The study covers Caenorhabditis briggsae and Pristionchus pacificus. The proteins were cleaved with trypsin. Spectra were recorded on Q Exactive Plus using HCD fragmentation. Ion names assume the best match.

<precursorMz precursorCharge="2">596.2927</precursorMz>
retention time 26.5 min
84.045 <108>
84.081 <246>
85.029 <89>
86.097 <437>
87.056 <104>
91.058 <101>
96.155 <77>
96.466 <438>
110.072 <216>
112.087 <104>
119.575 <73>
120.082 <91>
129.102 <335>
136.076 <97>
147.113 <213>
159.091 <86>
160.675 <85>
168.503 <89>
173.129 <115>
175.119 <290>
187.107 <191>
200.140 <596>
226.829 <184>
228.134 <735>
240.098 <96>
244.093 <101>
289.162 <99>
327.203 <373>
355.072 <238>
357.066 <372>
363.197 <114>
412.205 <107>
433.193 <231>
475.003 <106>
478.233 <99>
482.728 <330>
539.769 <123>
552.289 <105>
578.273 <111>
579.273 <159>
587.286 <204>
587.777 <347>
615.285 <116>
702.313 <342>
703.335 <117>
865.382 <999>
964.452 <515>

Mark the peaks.
175.119 -> y1 +R | 363.197 -> y3 +TS | 615.285 -> y5 +HD | 702.313 -> y6 +S | 865.382 -> y7 +Y | 433.193 -> y7++ | 964.452 -> y8 +V | 482.728 -> y8++ | 228.134 -> b2 +NL | 327.203 -> b3 +V | 87.056 -> a1 | 200.140 -> a2 | 587.286 -> parent-H2O++ | 587.777 -> parent-NH3++ | 86.097 -> immonium L/I | 110.072 -> immonium H | 112.087 -> immonium R-NH3 | 136.076 -> immonium Y

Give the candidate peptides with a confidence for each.
NLVYSHDTSR
Certainty: 99%

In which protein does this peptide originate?
Puf-12 (WBGene00114744, A0A2A6CIK5, Pristionchus pacificus), residues 413 to 422.

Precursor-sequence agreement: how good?
The calculated m/z is 596.2913, so the error is +2.4 ppm.